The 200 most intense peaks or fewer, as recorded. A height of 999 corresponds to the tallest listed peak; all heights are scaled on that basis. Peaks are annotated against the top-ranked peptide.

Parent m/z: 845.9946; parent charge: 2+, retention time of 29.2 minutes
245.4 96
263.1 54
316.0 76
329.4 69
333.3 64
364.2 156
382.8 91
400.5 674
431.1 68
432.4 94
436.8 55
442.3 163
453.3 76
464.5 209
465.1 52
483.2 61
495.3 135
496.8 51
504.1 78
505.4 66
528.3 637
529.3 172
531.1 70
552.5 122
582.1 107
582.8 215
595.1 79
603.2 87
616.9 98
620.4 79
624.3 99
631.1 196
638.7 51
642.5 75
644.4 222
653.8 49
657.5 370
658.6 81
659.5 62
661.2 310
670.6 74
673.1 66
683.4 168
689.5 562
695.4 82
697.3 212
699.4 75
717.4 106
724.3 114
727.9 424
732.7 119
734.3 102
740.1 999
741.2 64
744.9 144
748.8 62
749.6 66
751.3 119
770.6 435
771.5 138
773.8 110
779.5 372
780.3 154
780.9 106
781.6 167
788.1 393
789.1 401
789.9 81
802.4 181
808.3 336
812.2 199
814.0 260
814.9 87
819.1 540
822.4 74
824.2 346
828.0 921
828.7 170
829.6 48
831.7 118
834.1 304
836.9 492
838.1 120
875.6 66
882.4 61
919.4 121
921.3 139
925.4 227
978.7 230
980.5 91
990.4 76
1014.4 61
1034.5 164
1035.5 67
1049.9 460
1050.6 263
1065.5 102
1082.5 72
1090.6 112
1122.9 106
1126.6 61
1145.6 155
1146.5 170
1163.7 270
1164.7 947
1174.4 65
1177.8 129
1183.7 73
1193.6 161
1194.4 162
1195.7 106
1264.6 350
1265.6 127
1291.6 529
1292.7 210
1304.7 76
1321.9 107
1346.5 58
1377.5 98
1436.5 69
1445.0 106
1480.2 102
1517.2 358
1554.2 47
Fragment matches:
400.5 y3
528.3 y4
529.3 y4 iso1
642.5 b7
657.5 y5
658.6 y5 iso1
661.2 y12²⁺
689.5 y13²⁺
740.1 y14²⁺
770.6 y6
771.5 y6 iso1
836.9 parent-H2O²⁺
978.7 y8
1034.5 b11
1035.5 b11 iso1
1049.9 y9
1145.6 b12-H2O
1163.7 b12
1164.7 y10
1291.6 b13
1292.7 b13 iso1
Best hit: VLTGGVDAHALEKPKR
Confidence: high
Alternative assignments: none close
Calculated mass: 1689.9526 Da
Precursor mass error: +13.0 ppm
Backbone bonds with an ion: 10 of 15
Observed mass: 1689.975 Da

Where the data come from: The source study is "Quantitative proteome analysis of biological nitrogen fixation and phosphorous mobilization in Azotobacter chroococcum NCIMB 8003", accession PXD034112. Sample conditions: organism: Azotobacter chroococcum; strain: NCIMB 8003; material: cells. Protease: trypsin. The spectra come from Orbitrap Fusion, and fragmentation was by CID. Fragment m/z values are accurate only to about 0.5.